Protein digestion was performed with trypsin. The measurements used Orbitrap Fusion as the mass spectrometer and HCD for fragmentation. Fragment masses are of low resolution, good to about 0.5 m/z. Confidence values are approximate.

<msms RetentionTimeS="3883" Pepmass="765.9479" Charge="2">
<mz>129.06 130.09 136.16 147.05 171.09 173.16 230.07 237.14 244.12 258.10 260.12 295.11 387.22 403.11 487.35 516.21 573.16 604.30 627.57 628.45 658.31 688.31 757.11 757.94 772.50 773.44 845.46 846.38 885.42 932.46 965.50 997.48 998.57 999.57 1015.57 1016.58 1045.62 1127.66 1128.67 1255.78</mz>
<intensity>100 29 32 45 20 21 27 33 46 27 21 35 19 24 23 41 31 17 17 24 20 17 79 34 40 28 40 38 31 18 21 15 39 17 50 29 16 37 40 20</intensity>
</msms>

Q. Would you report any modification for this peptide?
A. No, nothing to report.

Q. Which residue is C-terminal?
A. It is lysine (K).

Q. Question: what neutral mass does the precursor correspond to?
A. The neutral mass is 1529.881 Da, from (m/z − 1.00728) × 2.

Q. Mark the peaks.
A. y1 (147.05) | y2 (260.12) | y4 (487.35) | y7 (772.50) | y8 (885.42) | y9 (998.57) | y10 (1127.66) | y11 (1255.78) | y11²⁺ (628.45) | y1-H2O (129.06) | b2-H2O (258.10) | b4-NH3 (516.21) | b3-NH3 or y7²⁺ (387.22) | precursor-H2O²⁺ (757.11) | y9 iso1 (999.57)

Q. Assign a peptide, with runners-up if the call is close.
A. QFKEILGEVNLLK 99%

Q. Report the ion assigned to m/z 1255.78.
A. m/z: 1255.78 | Ion: y11 | Description: the last 11 residues (KEILGEVNLLK), charge 1+

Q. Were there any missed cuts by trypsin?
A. 1; cleavage was missed after K3.